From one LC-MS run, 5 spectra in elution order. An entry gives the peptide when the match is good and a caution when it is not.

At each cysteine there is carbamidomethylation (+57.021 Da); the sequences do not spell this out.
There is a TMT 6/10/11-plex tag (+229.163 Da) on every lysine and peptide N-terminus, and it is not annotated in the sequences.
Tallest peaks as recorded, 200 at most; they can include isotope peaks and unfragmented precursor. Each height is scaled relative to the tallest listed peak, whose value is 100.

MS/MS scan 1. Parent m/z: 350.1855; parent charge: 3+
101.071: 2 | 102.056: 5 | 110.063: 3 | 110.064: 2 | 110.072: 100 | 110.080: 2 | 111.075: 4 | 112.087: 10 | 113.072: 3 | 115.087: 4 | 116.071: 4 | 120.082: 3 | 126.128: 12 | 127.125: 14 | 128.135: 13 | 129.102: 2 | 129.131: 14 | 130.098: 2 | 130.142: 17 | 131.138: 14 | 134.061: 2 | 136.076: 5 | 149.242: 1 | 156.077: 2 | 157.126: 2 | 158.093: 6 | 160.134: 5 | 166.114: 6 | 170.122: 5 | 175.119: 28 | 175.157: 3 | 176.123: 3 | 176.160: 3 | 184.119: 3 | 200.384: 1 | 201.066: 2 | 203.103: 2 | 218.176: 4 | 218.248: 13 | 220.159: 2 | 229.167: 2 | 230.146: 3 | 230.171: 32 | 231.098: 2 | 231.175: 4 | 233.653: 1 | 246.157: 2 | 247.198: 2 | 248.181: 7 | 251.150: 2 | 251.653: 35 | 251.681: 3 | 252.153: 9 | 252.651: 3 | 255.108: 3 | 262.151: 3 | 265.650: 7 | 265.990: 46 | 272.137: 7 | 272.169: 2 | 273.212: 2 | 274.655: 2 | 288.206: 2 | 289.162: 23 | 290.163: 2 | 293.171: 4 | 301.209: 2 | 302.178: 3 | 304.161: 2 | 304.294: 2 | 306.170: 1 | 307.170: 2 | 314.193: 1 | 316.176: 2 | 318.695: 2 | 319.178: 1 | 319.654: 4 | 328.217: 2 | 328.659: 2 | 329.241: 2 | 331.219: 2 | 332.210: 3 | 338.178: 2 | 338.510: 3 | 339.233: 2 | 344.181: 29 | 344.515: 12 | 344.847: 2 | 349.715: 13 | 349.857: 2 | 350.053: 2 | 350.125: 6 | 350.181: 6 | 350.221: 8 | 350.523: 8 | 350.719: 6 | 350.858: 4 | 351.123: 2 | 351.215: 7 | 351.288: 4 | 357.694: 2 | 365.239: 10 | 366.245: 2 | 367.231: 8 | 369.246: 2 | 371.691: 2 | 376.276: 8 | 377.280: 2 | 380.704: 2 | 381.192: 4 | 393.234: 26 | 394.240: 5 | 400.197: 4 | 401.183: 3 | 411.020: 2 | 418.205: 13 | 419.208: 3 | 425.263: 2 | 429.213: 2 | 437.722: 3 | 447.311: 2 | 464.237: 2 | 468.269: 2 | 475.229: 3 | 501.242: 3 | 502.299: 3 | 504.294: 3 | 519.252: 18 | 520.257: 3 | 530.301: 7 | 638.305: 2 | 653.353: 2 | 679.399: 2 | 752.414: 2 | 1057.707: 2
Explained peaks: nothing assigned
Proposed sequence: no peptide assigned

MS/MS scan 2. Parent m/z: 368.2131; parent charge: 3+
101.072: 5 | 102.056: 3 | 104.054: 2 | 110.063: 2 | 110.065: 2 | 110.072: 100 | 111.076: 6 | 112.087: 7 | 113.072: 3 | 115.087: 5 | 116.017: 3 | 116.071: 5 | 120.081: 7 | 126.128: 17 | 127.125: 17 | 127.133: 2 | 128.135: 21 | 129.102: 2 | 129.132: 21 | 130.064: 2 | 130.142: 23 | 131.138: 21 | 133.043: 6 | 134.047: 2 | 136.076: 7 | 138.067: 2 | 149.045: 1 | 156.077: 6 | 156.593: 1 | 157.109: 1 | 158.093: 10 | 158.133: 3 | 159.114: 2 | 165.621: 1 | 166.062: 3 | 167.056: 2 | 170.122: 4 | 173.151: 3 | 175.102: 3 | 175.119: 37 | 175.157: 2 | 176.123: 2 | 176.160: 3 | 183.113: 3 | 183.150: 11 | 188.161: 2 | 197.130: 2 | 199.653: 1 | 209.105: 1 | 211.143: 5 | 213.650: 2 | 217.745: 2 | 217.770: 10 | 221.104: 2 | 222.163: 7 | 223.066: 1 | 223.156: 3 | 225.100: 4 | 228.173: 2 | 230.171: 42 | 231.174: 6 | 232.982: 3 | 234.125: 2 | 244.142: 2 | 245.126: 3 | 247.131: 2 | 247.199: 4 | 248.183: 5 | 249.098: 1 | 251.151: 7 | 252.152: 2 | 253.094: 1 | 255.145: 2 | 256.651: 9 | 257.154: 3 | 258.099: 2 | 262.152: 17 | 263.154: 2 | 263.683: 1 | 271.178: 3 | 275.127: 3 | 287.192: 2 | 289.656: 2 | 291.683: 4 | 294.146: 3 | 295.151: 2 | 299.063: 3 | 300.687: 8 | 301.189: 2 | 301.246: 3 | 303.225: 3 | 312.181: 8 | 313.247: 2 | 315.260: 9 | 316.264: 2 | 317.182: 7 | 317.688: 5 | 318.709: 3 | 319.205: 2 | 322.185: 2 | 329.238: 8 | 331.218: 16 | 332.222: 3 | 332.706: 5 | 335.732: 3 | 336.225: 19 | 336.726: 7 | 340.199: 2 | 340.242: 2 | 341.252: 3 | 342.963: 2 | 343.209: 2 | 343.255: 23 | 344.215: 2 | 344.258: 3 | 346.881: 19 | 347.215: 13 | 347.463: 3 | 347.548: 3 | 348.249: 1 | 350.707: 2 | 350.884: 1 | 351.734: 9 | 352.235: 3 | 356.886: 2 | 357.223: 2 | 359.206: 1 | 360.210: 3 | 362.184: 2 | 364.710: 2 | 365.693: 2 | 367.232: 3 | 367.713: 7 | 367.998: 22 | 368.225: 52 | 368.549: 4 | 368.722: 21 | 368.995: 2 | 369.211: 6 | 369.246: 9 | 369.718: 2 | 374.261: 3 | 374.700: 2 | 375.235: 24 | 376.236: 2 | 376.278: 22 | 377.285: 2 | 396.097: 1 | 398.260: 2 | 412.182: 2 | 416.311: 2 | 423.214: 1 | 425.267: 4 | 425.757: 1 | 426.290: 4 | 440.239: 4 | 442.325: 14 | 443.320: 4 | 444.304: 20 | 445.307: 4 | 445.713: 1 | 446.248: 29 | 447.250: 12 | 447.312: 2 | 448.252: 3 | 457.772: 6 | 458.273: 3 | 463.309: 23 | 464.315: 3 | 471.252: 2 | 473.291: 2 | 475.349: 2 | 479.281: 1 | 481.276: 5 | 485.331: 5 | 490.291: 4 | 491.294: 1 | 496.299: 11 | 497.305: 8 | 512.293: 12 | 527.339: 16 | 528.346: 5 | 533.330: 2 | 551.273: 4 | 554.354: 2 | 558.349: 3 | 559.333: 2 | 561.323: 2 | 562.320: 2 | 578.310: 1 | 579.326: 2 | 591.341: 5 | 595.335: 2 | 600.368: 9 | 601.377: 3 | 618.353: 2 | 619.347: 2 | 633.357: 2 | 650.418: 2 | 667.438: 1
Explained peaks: [(110.072, "imm H"), (230.171, "intact tag"), (175.119, "y1"), (375.235, "y3"), (130.142, "tag reporter"), (129.132, "tag reporter"), (131.138, "tag reporter"), (128.135, "tag reporter"), (444.304, "b2"), (346.881, "prec-CH4SO+++"), (126.128, "tag reporter"), (127.125, "tag reporter"), (262.152, "y2"), (331.218, "b1"), (527.339, "b3-CH4SO"), (347.215, "prec-CH4SO+++ isotope"), (512.293, "y4"), (158.093, "y1-NH3"), (256.651, "y4++"), (112.087, "imm R-NH3"), (231.174, "intact tag isotope"), (111.076, "imm H isotope"), (591.341, "b3"), (528.346, "b3-CH4SO isotope"), (426.290, "b2-H2O"), (445.307, "b2 isotope"), (303.225, "a1"), (332.222, "b1 isotope"), (245.126, "y2-NH3"), (347.548, "prec-CH4SO+++ 2nd isotope"), (257.154, "y4++ isotope"), (416.311, "a2"), (176.123, "y1 isotope"), (104.054, "imm M"), (595.335, "y5-CH4SO"), (376.236, "y3 isotope"), (263.154, "y2 isotope"), (357.223, "y3-H2O"), (127.133, "tag reporter"), (244.142, "y2-H2O"), (157.109, "y1-H2O")]
Proposed sequence: TLM[+15.9949]HLSR (confidence 0.85)
Chemical formula: C44[13C]4H84N13[15N]O13S | Bond coverage: 6 of 6 | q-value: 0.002 | Order not shown by the fragments: none

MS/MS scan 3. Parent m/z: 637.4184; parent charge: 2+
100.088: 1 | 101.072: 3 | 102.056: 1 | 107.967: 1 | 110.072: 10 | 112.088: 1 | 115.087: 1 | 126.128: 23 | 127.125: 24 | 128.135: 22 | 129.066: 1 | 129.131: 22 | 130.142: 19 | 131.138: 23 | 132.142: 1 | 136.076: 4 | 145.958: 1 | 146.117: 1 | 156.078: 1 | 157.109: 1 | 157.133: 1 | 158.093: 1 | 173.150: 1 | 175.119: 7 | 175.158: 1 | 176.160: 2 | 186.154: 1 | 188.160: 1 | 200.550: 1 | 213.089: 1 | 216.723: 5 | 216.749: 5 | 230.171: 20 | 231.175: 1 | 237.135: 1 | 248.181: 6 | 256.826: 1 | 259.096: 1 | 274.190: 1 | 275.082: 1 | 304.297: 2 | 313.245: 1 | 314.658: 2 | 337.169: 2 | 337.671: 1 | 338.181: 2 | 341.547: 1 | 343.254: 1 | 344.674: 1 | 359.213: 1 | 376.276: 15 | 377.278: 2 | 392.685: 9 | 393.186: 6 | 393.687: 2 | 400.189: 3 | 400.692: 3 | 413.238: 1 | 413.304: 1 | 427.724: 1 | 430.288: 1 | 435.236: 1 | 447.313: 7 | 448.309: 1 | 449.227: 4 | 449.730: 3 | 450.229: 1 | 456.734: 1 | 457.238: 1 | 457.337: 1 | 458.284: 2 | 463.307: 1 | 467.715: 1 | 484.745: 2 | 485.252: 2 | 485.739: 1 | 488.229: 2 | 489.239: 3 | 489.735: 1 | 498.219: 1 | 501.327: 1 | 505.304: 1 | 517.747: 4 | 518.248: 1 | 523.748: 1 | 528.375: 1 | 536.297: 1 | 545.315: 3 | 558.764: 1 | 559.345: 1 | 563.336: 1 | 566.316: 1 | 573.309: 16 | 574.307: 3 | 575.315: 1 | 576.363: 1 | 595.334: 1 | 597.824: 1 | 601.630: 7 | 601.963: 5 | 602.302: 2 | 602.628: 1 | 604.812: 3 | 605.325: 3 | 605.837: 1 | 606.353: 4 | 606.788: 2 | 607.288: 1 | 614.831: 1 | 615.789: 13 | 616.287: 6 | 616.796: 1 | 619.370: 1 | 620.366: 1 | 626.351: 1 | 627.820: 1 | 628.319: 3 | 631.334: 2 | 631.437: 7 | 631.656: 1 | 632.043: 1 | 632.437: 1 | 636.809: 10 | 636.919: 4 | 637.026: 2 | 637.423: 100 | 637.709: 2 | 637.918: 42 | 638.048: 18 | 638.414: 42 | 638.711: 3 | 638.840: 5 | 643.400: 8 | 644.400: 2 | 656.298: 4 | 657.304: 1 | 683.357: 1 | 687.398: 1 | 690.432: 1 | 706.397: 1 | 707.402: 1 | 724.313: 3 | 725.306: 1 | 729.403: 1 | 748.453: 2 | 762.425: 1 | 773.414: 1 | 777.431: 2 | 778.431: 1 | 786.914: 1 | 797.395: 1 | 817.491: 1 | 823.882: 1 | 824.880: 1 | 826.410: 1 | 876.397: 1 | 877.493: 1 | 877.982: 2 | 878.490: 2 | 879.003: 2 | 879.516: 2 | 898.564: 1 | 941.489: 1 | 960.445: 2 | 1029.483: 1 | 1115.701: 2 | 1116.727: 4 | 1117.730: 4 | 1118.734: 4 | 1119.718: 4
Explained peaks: nothing assigned
Proposed sequence: no confident match

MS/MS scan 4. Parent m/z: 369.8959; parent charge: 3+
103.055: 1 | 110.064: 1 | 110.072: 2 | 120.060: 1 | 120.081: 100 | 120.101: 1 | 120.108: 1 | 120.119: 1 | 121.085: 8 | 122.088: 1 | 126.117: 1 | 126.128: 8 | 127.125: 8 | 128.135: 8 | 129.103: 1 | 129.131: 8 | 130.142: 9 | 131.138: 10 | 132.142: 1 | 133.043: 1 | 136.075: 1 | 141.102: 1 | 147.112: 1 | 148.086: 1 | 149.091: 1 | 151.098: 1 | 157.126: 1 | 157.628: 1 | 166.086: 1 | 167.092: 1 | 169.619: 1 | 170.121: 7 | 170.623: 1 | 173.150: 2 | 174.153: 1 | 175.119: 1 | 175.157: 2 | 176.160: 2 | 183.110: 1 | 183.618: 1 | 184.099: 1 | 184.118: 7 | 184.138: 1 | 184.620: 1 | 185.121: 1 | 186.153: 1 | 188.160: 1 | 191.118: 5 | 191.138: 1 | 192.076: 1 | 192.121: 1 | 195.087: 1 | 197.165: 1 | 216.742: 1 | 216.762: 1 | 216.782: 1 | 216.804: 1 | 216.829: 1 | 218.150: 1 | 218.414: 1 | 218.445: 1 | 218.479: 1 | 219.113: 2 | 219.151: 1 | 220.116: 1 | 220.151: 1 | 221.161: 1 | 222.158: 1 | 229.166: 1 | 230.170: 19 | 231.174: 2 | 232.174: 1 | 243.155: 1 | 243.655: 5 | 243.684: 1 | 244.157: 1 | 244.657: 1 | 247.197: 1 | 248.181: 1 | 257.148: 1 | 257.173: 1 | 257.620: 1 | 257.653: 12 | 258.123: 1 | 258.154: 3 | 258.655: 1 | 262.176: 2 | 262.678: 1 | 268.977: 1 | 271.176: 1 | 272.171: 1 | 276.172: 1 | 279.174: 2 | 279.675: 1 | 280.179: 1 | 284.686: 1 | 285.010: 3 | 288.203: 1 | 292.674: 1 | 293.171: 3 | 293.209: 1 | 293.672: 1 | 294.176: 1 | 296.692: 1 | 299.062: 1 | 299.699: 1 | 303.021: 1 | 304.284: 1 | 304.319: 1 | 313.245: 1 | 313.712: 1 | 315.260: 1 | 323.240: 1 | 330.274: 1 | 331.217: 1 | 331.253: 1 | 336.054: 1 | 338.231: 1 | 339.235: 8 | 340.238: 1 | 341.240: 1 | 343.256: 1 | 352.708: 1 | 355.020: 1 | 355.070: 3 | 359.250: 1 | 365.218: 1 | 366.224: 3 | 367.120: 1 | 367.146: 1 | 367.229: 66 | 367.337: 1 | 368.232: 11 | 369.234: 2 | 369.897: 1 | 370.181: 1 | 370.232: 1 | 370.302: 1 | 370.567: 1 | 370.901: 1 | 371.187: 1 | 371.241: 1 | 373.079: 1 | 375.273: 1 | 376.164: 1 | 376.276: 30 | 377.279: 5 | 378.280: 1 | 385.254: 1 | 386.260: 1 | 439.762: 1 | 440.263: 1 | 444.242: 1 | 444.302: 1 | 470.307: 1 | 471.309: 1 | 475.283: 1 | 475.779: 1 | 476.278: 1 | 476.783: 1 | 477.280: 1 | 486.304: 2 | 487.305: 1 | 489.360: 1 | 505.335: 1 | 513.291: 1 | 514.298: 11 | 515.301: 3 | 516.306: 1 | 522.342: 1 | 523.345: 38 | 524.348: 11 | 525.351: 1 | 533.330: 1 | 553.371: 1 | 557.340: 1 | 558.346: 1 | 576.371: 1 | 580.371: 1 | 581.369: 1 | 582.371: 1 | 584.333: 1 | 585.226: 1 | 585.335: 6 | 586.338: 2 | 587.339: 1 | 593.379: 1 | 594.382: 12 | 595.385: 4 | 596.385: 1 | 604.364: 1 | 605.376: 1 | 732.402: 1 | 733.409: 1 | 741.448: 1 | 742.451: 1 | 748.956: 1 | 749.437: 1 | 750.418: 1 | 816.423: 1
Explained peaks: nothing assigned
Proposed sequence: no confident match

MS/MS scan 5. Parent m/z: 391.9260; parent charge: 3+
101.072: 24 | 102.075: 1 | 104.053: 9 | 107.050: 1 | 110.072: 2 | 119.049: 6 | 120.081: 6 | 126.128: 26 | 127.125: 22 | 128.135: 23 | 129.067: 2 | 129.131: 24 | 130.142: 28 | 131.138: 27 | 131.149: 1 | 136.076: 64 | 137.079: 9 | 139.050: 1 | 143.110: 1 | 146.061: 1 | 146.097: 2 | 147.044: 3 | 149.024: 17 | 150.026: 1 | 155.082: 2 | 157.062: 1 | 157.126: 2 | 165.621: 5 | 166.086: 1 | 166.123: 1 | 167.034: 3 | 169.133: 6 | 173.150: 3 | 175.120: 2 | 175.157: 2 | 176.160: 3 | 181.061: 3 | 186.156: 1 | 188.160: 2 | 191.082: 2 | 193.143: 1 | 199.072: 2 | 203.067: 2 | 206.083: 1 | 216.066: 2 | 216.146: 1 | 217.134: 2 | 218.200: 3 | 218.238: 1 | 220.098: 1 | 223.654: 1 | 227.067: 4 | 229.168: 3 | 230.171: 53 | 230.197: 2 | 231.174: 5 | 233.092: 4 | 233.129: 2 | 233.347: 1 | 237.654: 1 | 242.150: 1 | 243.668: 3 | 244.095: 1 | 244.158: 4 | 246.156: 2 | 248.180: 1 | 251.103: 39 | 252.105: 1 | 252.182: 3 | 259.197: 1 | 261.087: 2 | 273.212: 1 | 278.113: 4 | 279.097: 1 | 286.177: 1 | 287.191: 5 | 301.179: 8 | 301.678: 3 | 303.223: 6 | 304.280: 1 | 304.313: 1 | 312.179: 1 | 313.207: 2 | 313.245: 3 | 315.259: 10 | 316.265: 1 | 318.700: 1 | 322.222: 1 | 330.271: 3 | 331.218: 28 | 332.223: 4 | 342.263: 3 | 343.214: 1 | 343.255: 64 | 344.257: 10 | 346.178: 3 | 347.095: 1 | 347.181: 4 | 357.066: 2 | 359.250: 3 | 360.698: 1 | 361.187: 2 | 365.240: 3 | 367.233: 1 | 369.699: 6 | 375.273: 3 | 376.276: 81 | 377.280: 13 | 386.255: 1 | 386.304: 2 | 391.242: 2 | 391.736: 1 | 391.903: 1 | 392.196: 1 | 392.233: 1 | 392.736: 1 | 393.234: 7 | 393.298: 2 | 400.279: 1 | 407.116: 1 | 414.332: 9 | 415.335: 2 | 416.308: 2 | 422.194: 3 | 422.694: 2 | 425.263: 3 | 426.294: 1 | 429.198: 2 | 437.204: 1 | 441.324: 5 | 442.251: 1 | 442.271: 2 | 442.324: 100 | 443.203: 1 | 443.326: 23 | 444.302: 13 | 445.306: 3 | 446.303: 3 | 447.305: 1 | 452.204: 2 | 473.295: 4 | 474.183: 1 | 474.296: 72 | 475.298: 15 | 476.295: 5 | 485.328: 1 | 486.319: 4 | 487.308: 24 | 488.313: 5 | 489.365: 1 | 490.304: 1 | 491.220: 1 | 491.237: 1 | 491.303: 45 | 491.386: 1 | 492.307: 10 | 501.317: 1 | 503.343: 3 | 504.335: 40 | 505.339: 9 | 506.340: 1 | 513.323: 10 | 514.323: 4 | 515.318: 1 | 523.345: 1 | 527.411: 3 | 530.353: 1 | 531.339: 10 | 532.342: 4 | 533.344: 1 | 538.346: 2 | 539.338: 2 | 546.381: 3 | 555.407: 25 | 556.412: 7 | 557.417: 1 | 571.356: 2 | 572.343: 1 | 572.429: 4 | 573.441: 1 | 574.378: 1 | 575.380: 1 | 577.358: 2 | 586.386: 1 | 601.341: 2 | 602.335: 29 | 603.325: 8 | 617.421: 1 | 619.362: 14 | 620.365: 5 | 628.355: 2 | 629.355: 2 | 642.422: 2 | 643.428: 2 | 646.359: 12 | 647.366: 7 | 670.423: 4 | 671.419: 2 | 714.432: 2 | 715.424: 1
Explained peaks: [(376.276, "y1"), (343.255, "b1"), (230.171, "intact tag"), (130.142, "tag reporter"), (131.138, "tag reporter"), (126.128, "tag reporter"), (129.131, "tag reporter"), (128.135, "tag reporter"), (127.125, "tag reporter"), (377.280, "y1 isotope"), (444.302, "b2"), (531.339, "b3"), (513.323, "b3-H2O"), (344.257, "b1 isotope"), (315.259, "a1"), (231.174, "intact tag isotope"), (514.323, "b3-H2O isotope"), (244.158, "y5+++"), (532.342, "b3 isotope"), (503.343, "a3"), (445.306, "b2 isotope"), (546.381, "y3"), (359.250, "y1-NH3"), (643.428, "y4"), (416.308, "a2"), (489.365, "y2"), (322.222, "y4++"), (131.149, "tag reporter"), (533.344, "b3 2nd isotope"), (426.294, "b2-H2O"), (316.265, "a1 isotope")]
Proposed sequence: ITSPGLK (confidence 0.80)

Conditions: This one is from Rattus norvegicus. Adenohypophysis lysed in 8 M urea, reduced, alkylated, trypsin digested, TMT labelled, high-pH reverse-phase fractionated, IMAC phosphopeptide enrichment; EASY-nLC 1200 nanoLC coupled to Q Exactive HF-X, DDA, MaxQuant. The sample: material: adenohypophysis; multiplexed conditions: negative control and GnRH (gonadorelin) treated. The proteins had been digested by trypsin. Fragmentation used: HCD.